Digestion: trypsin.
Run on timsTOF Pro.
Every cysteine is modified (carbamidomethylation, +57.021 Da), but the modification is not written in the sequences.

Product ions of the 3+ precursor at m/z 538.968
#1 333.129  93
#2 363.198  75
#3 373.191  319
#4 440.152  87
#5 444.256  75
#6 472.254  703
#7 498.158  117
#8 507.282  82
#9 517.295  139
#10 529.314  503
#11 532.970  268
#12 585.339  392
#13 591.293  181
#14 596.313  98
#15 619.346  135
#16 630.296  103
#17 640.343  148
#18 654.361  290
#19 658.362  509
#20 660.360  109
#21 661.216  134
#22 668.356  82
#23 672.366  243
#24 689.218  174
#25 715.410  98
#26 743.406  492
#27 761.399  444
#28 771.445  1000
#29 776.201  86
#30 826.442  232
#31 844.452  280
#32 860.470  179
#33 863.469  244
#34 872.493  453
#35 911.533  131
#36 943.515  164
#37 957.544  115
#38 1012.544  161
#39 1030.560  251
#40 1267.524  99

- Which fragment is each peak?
  - 529.314: y4
- 658.362: y5 +E
- 771.445: y6 +L
- 872.493: y7 +T
- 943.515: y8 +A
- 1030.560: y9 +S
- 472.254: b4
- 585.339: b5 +I
- 672.366: b6 +S
- 743.406: b7 +A
- 844.452: b8 +T
- 957.544: b9 +L
- 640.343: y5-H2O
- 1012.544: y9-H2O
- 654.361: b6-H2O
- 363.198: b7-H2O^2
- 826.442: b8-H2O
- 444.256: a4
- 715.410: a7
- 532.970: precursor-H2O^3

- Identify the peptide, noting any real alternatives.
  * RTDVISATLEPVWK: 0.99

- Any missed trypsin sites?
  1, on the C-terminal side of R1.

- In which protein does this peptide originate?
  Uncharacterized protein (L916_15141, W2IDC4), residues 184 to 197; the same sequence is also encoded elsewhere (other genes: 5).